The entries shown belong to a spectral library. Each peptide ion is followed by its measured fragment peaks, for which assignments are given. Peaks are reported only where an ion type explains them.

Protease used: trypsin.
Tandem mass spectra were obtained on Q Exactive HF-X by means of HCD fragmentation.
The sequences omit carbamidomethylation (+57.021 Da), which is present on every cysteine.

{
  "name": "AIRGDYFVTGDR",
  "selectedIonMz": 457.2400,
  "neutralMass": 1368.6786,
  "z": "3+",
  "mz_values": [120.083, 136.078, 157.136, 158.095, 173.131, 175.122, 201.126, 347.172, 448.221, 513.286, 529.280, 547.292, 676.352, 795.422, 823.421],
  "intensity_values": [0.857, 0.385, 0.111, 0.063, 0.070, 0.344, 0.088, 0.302, 1.000, 0.269, 0.057, 0.391, 0.478, 0.159, 0.470],
  "ion": ["imm F", "imm Y", "a2", "y1-NH3", "internal VT-CO", "y1", "internal VT", "y3", "y4", "b5", "y5-H2O", "y5", "b6", "a7", "b7"]
}
Match confidence: 0.99

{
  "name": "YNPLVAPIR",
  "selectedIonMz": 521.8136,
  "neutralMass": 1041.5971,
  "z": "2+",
  "mz_values": [136.078, 175.121, 183.152, 185.168, 211.147, 213.163, 250.122, 261.091, 278.118, 288.207, 310.217, 358.144, 368.234, 383.258, 385.261, 439.273, 456.299, 555.369, 668.455, 765.509],
  "intensity_values": [0.916, 0.290, 0.515, 0.069, 0.397, 0.034, 0.094, 0.205, 0.349, 0.038, 0.108, 0.042, 0.081, 0.448, 0.180, 0.035, 0.492, 0.939, 0.278, 1.000],
  "ion": ["imm Y", "y1", "internal PL-CO", "internal LV-CO", "internal PL", "internal LV", "a2", "b2-NH3", "b2", "y2", "internal PLV", "b3-NH3", "y3-NH3", "y7²⁺", "y3", "y4-NH3", "y4", "y5", "y6", "y7"]
}
Match confidence: 0.99

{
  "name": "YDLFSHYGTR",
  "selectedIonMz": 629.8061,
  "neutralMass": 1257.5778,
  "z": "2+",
  "mz_values": [110.073, 120.083, 136.078, 175.121, 251.107, 279.102, 317.163, 333.192, 360.680, 392.188, 434.214, 490.758, 496.258, 633.322, 720.352, 867.424, 980.514, 1095.539],
  "intensity_values": [1.000, 0.174, 0.370, 0.151, 0.123, 0.320, 0.067, 0.101, 0.072, 0.151, 0.085, 0.193, 0.179, 0.152, 0.401, 0.280, 0.098, 0.079],
  "ion": ["imm H", "imm F", "imm Y", "y1", "a2", "b2", "y5²⁺", "y3", "y6²⁺", "b3", "y7²⁺", "y8²⁺", "y4", "y5", "y6", "y7", "y8", "y9"]
}
Match confidence: 0.99